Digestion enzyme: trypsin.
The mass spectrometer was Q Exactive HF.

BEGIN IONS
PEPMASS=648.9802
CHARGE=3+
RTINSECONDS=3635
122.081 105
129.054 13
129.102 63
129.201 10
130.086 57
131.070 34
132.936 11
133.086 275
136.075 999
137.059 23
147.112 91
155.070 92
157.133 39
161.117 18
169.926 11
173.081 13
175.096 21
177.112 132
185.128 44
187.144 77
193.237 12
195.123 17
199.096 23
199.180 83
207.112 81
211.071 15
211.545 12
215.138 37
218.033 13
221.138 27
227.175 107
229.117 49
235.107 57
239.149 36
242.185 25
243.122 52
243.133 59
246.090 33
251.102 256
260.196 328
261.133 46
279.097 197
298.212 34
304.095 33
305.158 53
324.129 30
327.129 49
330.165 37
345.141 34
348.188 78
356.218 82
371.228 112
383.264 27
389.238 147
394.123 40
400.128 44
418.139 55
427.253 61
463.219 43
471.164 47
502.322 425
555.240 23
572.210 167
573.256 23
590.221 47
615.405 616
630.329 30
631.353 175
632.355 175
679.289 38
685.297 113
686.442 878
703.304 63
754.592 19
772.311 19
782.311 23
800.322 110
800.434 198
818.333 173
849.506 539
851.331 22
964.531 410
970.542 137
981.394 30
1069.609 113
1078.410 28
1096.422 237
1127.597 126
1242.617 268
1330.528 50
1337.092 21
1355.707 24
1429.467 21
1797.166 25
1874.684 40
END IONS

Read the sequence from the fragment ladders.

The 3+ precursor ion, m/z 648.9802, has neutral mass 1943.919 Da.

Stepping through the y ions from the C-terminus, beginning from water plus a proton (19.018):
y1 147.112: +128.094 = K
y2 260.196: +113.084 = L/I
y3 389.238: +129.042 = E
y4 502.322: +113.084 = L/I
y5 615.405: +113.083 = L/I
y6 686.442: +71.037 = A
y7 849.506: +163.064 = Y
y8 964.531: +115.025 = D
y9 1127.597: +163.066 = Y
y10 1242.617: +115.020 = D
y11 1355.707: +113.090 = L/I
MH+ - last y ion: 589.22 = a stretch that the mass alone does not identify

The b ladder begins at 1.007 (a proton) and is read from the N-terminus:
b? 246.090: +245.083 = a gap that could be M + N
b? 418.139: +172.049 = a gap that could be D + G
b? 590.221: +172.082 = a gap that could be A + T
b? 703.304: +113.083 = L/I
b? 818.333: +115.029 = D
b? 981.394: +163.061 = Y
b? 1096.422: +115.028 = D
b? 1330.528: +234.106 = a gap that could be A + Y, or F + S, or H + P

These singly charged ions give only part of the sequence: (245.083 Da)(172.049 Da)(172.082 Da)LDYDYALLELK. L is written for L/I.

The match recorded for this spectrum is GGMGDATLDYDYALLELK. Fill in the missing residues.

245.083 Da is GGM, whose residues add up to 245.083.
172.049 Da is GD, whose residues add up to 172.048.
172.082 Da is AT, whose residues add up to 172.085.
Peptide mass: 1943.919 Da (calculated).

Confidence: firm, 99%
Peak identities:
ion	m/z
y1-H2O	129.102
y1-NH3	130.086
Imm-Y	136.075
y1	147.112
internal AL-CO	157.133
internal AL	185.128
internal TL-CO	187.144
y3^2+	195.123
internal LL-CO	199.180
internal YA-CO	207.112
internal TL	215.138
internal LL	227.175
internal LD	229.117
internal YA	235.107
y2-H2O	242.185
internal LE	243.133
b3	246.090
internal DY-CO	251.102
y2	260.196
internal DY	279.097
internal ALL	298.212
internal MGD	304.095
internal TLD	330.165
internal GDAT	345.141
internal YAL	348.188
internal LLE	356.218
y3-H2O	371.228
y3	389.238
internal DYD	394.123
b5-H2O	400.128
b5	418.139
internal ALLE	427.253
internal DYAL	463.219
b6-H2O	471.164
y4	502.322
b7-H2O	572.210
b7	590.221
y5	615.405
b8-H2O	685.297
y6	686.442
b8	703.304
b9-H2O	800.322
b9	818.333
y7	849.506
y8	964.531
b10	981.394
b11-H2O	1078.410
b11	1096.422
y9	1127.597
y10	1242.617
b13	1330.528
y11	1355.707